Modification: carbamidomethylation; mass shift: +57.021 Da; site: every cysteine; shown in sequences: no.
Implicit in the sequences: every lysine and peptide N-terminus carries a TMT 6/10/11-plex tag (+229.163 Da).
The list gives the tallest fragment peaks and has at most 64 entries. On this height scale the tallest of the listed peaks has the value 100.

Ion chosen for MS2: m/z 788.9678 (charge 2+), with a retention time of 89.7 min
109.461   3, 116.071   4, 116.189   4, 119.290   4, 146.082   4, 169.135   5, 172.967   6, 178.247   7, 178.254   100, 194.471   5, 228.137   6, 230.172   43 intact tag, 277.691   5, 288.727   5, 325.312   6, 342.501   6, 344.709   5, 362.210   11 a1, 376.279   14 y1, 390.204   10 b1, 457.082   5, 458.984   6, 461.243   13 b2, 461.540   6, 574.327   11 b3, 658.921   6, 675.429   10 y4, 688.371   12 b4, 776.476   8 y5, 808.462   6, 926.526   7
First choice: CALNLTGIEK, high
Formula: C63[13C]8H123N15[15N]2O20S
Theoretical neutral mass: 1575.9060 Da
Neutral mass: 1575.921 Da
Order taken from the database: G7-E9

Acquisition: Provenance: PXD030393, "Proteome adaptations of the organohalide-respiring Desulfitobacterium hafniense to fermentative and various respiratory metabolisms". The sample was sourced from Desulfitobacterium hafniense DCB-2. Recorded for this sample: strain: DCB-2; material: cells; extract: OFF-Gel peptide fraction; fraction: 06. The enzyme used for digestion was trypsin. Acquired on Orbitrap Fusion Lumos with HCD.